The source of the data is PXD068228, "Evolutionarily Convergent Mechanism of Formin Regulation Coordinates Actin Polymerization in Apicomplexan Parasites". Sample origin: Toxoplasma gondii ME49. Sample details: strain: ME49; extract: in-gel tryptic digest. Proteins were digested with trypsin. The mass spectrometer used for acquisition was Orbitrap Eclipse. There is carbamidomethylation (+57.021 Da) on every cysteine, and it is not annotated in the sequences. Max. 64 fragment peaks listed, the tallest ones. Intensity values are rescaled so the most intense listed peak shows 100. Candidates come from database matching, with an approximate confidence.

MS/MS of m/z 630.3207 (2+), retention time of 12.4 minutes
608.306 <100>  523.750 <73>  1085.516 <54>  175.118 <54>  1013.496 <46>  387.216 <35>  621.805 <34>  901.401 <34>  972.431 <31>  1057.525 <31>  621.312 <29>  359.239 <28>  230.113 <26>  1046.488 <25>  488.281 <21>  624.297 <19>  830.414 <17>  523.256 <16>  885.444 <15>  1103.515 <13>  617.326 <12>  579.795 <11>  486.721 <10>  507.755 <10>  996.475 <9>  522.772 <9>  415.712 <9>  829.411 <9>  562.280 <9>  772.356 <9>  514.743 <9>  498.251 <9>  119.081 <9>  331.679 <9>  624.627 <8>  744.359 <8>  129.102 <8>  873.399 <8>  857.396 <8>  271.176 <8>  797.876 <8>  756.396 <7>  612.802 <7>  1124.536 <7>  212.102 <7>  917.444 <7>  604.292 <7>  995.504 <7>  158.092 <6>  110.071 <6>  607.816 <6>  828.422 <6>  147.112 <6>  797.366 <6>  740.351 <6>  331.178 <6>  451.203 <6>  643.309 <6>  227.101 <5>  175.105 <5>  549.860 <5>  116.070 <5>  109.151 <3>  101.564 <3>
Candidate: TQQEREEALR (prob. 99%)
Mass error: +0.2 ppm
Matched intensity: 52%
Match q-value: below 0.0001
Protein: RNA helicase (DDX3X, A0A125YSI7)
Position in protein: 546-555
Organism: Toxoplasma gondii
Measured neutral mass: 1258.627 Da
Order not fixed by the main ion series: Q3-E4
Fragment matches:
ion	m/z
b9	1085.516
y1	175.118
y8-17	1013.496
y6^2+	387.216
precursor-17^2+	621.805
b7	901.401
b8	972.431
a9	1057.525
precursor-18^2+	621.312
y3	359.239
b2	230.113
y4	488.281
y7-17	885.444
y5	617.326
y9^2+	579.795
b8^2+	486.721
b6	772.356
a6	744.359
a7	873.399
y2-17	271.176
y6-17	756.396
b2-18	212.102
y1-17	158.092
b7^2+	451.203
b5	643.309